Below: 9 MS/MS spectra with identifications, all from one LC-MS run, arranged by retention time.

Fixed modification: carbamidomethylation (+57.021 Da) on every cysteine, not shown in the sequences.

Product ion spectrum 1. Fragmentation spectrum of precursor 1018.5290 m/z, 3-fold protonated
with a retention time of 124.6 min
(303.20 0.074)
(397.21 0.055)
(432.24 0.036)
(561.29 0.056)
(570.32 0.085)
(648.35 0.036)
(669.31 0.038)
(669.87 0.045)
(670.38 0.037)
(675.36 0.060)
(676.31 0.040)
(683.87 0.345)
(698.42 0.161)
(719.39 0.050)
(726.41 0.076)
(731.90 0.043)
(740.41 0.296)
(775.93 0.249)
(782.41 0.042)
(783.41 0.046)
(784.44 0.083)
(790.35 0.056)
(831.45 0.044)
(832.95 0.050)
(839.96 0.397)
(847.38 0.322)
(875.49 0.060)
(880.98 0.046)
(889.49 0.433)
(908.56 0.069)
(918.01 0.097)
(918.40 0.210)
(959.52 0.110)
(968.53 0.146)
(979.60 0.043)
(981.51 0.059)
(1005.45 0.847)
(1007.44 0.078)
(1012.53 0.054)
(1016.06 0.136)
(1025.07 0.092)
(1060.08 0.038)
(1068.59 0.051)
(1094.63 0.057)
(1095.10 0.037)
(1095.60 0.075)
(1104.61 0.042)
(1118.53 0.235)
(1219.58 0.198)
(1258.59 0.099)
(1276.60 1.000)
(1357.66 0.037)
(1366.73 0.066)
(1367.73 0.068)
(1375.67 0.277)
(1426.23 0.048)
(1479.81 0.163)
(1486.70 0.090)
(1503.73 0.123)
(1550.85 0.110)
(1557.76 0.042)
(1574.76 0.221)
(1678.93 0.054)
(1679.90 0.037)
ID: IKEQAKPIADSNAIAQVGTISAGNDEEVGK (prob. 99%)
Modified residues: none; Formula: C129H217N37O48; Intensity explained: 86%; Cleavages seen: 20 of 29; Neutral mass: 3052.565 Da
Identified fragments: {"303.20": "y3", "397.21": "internal PIAD", "432.24": "y4", "561.29": "y5", "570.32": "b5", "648.35": "b12++", "675.36": "b13-NH3++", "676.31": "y6", "683.87": "b13++", "698.42": "b6", "731.90": "b14-NH3++", "740.41": "b14++", "775.93": "b15++", "831.45": "b16-NH3++", "839.96": "b16++", "847.38": "y8", "880.98": "b17-NH3++", "889.49": "b17++", "908.56": "b8", "918.01": "b18++", "959.52": "b19-H2O++", "968.53": "b19++", "979.60": "b9", "1005.45": "y10", "1012.53": "precursor-H2O+++", "1016.06": "b20-H2O++", "1025.07": "b20++", "1068.59": "b21++", "1094.63": "b10", "1095.10": "b22-H2O++", "1095.60": "b22-H2O++ iso1", "1118.53": "y11", "1219.58": "y12", "1258.59": "y13-H2O", "1276.60": "y13", "1357.66": "y14-H2O", "1366.73": "b13", "1367.73": "b13 iso1", "1375.67": "y14", "1479.81": "b14", "1486.70": "y15-NH3", "1503.73": "y15", "1550.85": "b15", "1574.76": "y16"}

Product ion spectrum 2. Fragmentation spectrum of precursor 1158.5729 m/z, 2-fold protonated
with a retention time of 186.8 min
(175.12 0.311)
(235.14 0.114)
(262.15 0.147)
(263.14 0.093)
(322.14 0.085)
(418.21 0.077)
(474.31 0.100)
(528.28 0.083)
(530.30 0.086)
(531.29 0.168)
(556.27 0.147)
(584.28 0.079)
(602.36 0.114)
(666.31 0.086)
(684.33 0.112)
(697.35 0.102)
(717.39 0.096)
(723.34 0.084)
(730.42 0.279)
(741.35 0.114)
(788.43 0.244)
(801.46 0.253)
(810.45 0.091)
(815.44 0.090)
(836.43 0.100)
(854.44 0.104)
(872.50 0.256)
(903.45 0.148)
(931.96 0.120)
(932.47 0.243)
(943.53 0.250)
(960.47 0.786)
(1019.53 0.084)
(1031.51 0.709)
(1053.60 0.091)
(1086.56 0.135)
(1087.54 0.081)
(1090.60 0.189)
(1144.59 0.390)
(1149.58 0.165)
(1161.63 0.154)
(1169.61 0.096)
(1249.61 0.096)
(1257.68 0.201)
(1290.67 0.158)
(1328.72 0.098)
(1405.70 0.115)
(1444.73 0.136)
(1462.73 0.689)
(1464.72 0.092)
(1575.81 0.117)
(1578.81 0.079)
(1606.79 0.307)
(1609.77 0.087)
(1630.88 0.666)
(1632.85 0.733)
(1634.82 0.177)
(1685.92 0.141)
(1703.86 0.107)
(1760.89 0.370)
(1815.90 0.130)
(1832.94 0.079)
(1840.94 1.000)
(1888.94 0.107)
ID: VEAGAGAGAGIGDEAFAAAGAQLVSR (prob. 90%)
Modified residues: none; Formula: C98H158N30O35; Intensity explained: 46%; Cleavages seen: 18 of 25; Neutral mass: 2315.131 Da
Identified fragments: {"175.12": "y1", "262.15": "y2", "474.31": "y4", "528.28": "a7", "556.27": "b7", "602.36": "y5", "666.31": "b9-H2O", "684.33": "b9", "723.34": "b10-H2O", "730.42": "y7", "741.35": "b10", "801.46": "y8", "836.43": "b11-H2O", "854.44": "b11", "872.50": "y9", "943.53": "y10", "1090.60": "y11", "1144.59": "y12-NH3", "1149.58": "precursor-H2O++", "1161.63": "y12", "1290.67": "y13", "1405.70": "y14", "1444.73": "y15-H2O", "1462.73": "y15", "1575.81": "y16", "1632.85": "y17", "1703.86": "y18", "1760.89": "y19", "1888.94": "y21"}

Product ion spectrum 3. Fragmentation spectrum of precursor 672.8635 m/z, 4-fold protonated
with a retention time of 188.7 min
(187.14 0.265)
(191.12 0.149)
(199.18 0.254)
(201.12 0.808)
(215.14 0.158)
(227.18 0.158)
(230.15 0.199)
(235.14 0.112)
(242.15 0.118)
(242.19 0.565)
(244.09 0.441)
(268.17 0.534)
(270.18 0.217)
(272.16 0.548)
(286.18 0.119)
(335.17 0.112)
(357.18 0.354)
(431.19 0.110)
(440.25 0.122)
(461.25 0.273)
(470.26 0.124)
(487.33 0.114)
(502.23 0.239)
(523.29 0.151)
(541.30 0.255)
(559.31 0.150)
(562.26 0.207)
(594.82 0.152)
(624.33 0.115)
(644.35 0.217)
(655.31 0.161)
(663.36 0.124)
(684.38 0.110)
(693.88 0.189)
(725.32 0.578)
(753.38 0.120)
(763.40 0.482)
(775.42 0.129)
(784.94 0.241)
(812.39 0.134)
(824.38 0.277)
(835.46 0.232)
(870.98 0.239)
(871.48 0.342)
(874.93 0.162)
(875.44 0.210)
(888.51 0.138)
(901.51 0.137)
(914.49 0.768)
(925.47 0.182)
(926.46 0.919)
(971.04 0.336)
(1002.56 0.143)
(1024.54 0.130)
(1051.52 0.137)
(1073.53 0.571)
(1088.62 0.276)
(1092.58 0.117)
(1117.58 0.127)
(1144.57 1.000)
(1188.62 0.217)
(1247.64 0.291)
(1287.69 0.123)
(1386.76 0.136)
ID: [Acetyl]-ATLLDQLSAM[Oxidation]TVVVADTGDLEAIRK (prob. 90%)
Modified residues: acetylation on the N-terminus and oxidation on M10; Formula: C115H198N30O41S; Intensity explained: 11%; Cleavages seen: 7 of 24; Neutral mass: 2687.425 Da
Identified fragments: {"487.33": "y4", "594.82": "y11++", "644.35": "y12++", "693.88": "y13++", "784.94": "y15-H2O++", "901.51": "y8", "1002.56": "y9", "1117.58": "y10", "1188.62": "y11", "1287.69": "y12", "1386.76": "y13"}

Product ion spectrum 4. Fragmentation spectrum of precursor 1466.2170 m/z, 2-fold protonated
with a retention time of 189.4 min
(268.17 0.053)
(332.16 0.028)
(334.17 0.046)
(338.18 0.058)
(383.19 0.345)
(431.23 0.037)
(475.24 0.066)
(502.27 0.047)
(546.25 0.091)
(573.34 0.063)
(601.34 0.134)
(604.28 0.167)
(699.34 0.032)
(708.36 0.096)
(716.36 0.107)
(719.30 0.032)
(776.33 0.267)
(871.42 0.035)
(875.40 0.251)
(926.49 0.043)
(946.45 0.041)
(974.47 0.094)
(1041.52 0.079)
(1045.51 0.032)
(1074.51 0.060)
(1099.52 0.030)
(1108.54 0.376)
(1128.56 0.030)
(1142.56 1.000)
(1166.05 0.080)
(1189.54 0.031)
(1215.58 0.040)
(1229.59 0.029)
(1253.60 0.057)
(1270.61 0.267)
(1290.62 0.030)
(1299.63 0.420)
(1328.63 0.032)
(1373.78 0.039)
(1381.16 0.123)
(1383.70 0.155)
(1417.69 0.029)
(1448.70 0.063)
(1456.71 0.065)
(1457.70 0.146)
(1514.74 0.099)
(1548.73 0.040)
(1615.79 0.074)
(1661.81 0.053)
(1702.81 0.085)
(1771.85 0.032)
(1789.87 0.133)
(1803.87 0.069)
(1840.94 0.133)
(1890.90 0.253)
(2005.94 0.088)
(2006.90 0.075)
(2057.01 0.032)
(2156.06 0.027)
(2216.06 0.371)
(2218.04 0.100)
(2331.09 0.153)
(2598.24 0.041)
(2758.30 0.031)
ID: GIYPAVDPLDSTSTMLQPAVVGDEHYR (prob. 99%)
Modified residues: none; Formula: C129H199N33O43S; Intensity explained: 86%; Cleavages seen: 22 of 26; Neutral mass: 2930.419 Da
Identified fragments: {"268.17": "internal PAV", "332.16": "internal YPA", "334.17": "b3", "338.18": "y2", "383.19": "internal PAVD", "431.23": "b4", "475.24": "y3", "502.27": "b5", "573.34": "a6", "601.34": "b6", "604.28": "y4", "716.36": "b7", "776.33": "y6", "875.40": "y7", "926.49": "b9", "974.47": "y8", "1041.52": "b10", "1045.51": "y9", "1099.52": "y20-H2O++", "1108.54": "y20++", "1128.56": "b11", "1142.56": "y10", "1166.05": "y21++", "1215.58": "y22++", "1229.59": "b12", "1253.60": "y11-NH3", "1270.61": "y11", "1290.62": "y24-H2O++", "1299.63": "y24++", "1381.16": "y25++", "1383.70": "y12", "1417.69": "b14", "1457.70": "precursor-NH3++", "1514.74": "y13", "1548.73": "b15", "1615.79": "y14", "1661.81": "b16", "1702.81": "y15", "1771.85": "b17-H2O", "1789.87": "b17", "1803.87": "y16", "1890.90": "y17", "2005.94": "y18", "2057.01": "b20", "2216.06": "y20", "2331.09": "y21", "2598.24": "y24"}

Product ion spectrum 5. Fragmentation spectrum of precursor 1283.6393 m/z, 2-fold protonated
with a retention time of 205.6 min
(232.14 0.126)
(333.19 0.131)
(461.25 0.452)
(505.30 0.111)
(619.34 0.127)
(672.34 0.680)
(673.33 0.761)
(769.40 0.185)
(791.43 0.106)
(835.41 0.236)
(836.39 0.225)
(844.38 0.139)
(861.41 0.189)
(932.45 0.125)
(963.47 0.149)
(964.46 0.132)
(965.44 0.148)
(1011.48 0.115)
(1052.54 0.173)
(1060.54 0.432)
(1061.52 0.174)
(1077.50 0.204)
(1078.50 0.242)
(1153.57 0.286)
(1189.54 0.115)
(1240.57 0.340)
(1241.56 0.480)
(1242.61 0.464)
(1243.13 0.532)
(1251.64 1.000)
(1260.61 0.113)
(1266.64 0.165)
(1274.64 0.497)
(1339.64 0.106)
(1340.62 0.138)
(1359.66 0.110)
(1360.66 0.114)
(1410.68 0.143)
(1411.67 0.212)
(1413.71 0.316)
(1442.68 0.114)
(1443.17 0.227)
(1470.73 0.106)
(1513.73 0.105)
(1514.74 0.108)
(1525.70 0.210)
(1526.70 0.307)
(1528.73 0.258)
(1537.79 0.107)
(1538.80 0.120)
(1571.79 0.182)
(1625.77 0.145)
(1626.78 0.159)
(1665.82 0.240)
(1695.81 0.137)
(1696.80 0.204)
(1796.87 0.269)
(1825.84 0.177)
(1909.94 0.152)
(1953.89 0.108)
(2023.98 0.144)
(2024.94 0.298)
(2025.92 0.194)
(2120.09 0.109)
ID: ELGM[Oxidation]PIIMHDFITGGFTANTGLSK (prob. 90%)
Modified residues: oxidation on M4; Formula: C114H180N28O35S2; Intensity explained: 25%; Cleavages seen: 9 of 23; Neutral mass: 2565.264 Da
Identified fragments: {"505.30": "y5", "619.34": "y6", "791.43": "y8", "1052.54": "y11", "1060.54": "y20++", "1153.57": "y12", "1251.64": "precursor-CH4SO++", "1274.64": "precursor-H2O++", "1514.74": "b13", "1665.82": "y16", "1796.87": "y17", "1909.94": "y18", "2120.09": "y20"}

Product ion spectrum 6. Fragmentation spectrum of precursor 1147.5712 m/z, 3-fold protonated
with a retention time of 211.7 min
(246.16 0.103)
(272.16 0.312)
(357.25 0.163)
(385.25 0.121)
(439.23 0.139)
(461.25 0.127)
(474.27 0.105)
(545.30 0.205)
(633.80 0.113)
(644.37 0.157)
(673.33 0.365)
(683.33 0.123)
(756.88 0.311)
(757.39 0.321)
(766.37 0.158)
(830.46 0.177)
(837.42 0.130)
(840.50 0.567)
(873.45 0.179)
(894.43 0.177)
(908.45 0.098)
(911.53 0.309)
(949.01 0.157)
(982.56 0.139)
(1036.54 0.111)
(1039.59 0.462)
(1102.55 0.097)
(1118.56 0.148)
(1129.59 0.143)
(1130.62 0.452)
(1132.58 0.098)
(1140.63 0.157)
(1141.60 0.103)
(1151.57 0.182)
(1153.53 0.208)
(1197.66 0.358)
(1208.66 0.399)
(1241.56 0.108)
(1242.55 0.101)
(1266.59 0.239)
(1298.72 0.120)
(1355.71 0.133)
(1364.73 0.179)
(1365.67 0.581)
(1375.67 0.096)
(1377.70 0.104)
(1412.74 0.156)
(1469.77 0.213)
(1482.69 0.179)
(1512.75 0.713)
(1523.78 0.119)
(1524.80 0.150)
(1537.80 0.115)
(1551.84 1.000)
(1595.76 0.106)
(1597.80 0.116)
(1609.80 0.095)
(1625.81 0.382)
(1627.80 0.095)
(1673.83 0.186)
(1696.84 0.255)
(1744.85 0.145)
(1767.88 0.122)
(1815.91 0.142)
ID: TDLHDALQGSDLVFIAAGM[Oxidation]GGGTGTGAAPVVAEVAR (prob. 99%)
Modified residues: oxidation on M19; Formula: C147H238N42O51S; Intensity explained: 56%; Cleavages seen: 23 of 35; Neutral mass: 3439.692 Da
Identified fragments: {"246.16": "y2", "474.27": "y4", "545.30": "y5", "633.80": "b12++", "644.37": "y6", "683.33": "b13++", "756.88": "b14++", "757.39": "b14++ iso1", "766.37": "b7", "837.42": "y19++", "840.50": "y8", "894.43": "b8", "908.45": "y21++", "911.53": "y9", "982.56": "y10", "1039.59": "y11", "1140.63": "y12", "1153.53": "b11", "1197.66": "y13", "1266.59": "b12", "1298.72": "y14", "1355.71": "y15", "1365.67": "b13", "1412.74": "y16", "1469.77": "y17", "1512.75": "b14", "1625.81": "b15", "1673.83": "y19", "1696.84": "b16", "1744.85": "y20", "1767.88": "b17", "1815.91": "y21"}

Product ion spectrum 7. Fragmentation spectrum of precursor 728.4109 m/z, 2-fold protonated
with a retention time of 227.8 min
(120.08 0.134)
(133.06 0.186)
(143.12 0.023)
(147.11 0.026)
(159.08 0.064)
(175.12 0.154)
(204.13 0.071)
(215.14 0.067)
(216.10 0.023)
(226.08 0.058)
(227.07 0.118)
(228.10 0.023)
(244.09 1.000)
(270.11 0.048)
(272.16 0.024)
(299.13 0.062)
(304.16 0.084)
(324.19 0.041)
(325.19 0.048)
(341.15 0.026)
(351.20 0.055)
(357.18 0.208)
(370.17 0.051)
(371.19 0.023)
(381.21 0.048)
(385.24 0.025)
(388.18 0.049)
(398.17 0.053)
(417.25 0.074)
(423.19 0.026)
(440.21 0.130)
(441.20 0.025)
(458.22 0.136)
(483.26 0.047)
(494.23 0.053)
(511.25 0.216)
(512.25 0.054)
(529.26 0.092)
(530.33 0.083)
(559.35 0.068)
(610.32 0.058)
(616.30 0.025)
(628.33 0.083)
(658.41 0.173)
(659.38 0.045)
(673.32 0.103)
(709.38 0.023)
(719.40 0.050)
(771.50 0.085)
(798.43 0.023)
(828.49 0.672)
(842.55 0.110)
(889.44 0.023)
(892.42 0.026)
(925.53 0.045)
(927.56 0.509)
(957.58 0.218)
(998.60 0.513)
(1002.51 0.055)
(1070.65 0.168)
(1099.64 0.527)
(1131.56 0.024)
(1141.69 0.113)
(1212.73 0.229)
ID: DQLTAVVAQLLER (prob. 99%)
Modified residues: none; Formula: C63H110N18O21; Intensity explained: 67%; Cleavages seen: 10 of 12; Neutral mass: 1454.807 Da
Identified fragments: {"175.12": "y1", "215.14": "internal LT", "216.10": "a2", "226.08": "b2-H2O", "227.07": "b2-NH3", "244.09": "b2", "304.16": "y2", "357.18": "b3", "385.24": "internal LTAV", "417.25": "y3", "440.21": "b4-H2O", "458.22": "b4", "511.25": "b5-H2O", "529.26": "b5", "530.33": "y4", "610.32": "b6-H2O", "628.33": "b6", "709.38": "b7-H2O", "719.40": "precursor-H2O++", "798.43": "b8", "828.49": "y7", "927.56": "y8", "998.60": "y9", "1099.64": "y10", "1212.73": "y11"}

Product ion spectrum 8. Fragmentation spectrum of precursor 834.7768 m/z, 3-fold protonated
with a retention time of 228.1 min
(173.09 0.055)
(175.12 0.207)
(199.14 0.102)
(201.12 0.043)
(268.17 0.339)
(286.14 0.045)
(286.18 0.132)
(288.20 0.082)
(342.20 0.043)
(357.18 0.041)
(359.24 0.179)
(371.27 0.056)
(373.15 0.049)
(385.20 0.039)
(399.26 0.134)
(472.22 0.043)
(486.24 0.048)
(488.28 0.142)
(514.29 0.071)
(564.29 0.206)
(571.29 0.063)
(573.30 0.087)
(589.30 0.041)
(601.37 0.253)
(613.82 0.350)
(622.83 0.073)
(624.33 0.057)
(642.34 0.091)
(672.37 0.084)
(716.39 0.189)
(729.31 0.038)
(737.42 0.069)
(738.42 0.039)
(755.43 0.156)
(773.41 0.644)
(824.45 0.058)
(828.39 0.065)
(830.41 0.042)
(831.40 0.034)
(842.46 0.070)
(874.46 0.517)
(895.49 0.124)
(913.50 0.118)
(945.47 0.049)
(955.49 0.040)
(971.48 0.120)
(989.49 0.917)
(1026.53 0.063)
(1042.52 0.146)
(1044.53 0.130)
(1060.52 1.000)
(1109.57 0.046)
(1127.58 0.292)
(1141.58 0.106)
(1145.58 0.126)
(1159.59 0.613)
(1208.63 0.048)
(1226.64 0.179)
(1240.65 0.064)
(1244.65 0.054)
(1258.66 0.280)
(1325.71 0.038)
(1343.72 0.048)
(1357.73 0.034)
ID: ATLLDQLSAMTVVVADTGDLEAIR (prob. 99%)
Modified residues: none; Formula: C107H184N28O38S; Intensity explained: 86%; Cleavages seen: 22 of 23; Neutral mass: 2501.309 Da
Identified fragments: {"173.09": "b2", "175.12": "y1", "199.14": "internal VV", "201.12": "internal LS", "268.17": "b3-H2O", "286.14": "internal VAD", "286.18": "b3", "288.20": "y2", "342.20": "internal LLD", "357.18": "internal LDQ", "359.24": "y3", "371.27": "a4", "399.26": "b4", "486.24": "y9-H2O++", "488.28": "y4", "514.29": "b5", "571.29": "y11-H2O++", "601.37": "y5", "624.33": "b6-H2O", "642.34": "b6", "716.39": "y6", "737.42": "b7-H2O", "755.43": "b7", "773.41": "y7", "824.45": "b8-H2O", "842.46": "b8", "874.46": "y8", "895.49": "b9-H2O", "913.50": "b9", "971.48": "y9-H2O", "989.49": "y9", "1026.53": "b10-H2O", "1042.52": "y10-H2O", "1044.53": "b10", "1060.52": "y10", "1127.58": "b11-H2O", "1141.58": "y11-H2O", "1145.58": "b11", "1159.59": "y11", "1226.64": "b12-H2O", "1240.65": "y12-H2O", "1244.65": "b12", "1258.66": "y12", "1325.71": "b13-H2O", "1343.72": "b13", "1357.73": "y13"}

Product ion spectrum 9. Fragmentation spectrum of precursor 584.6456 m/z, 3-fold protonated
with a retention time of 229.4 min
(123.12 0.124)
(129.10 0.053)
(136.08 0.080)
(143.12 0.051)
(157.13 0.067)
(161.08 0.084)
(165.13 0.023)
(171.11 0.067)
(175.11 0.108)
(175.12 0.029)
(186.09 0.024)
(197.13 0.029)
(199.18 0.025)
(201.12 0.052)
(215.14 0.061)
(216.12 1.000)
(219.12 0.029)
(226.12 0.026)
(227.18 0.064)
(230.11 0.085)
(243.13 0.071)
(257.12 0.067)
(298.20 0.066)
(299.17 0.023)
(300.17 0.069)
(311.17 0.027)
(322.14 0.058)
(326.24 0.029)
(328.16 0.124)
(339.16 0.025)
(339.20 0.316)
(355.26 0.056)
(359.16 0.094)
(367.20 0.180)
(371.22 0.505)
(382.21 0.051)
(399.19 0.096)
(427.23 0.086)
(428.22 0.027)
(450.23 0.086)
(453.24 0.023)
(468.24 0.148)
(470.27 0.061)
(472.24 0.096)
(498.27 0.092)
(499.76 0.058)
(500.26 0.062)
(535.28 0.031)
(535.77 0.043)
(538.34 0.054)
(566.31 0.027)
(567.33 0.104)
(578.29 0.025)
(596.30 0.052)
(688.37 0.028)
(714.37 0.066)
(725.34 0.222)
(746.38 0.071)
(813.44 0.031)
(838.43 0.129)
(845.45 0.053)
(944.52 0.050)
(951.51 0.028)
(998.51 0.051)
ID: [Gln->pyro-Glu]-QAAITQEILEVAGGAAAVG (prob. 90%)
Modified residues: cyclisation to pyroglutamate on the N-terminus; Formula: C76H126N20O27; Intensity explained: 23%; Cleavages seen: 7 of 18; Neutral mass: 1750.915 Da
Identified fragments: {"175.11": "y2", "226.12": "a3", "299.17": "y4-H2O", "339.20": "a4", "367.20": "b4", "450.23": "b5-H2O", "468.24": "b5", "578.29": "b6-H2O", "596.30": "b6", "725.34": "b7", "838.43": "b8", "951.51": "b9"}

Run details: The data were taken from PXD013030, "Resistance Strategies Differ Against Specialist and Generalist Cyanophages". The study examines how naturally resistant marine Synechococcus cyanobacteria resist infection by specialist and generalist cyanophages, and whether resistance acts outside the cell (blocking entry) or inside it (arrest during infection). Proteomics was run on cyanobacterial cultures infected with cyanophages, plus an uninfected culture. Sample conditions: organism: Synechococcus; treatment: cyanophage infection. The digest was prepared with trypsin. Precursors were fragmented using HCD; instrument: Q Exactive.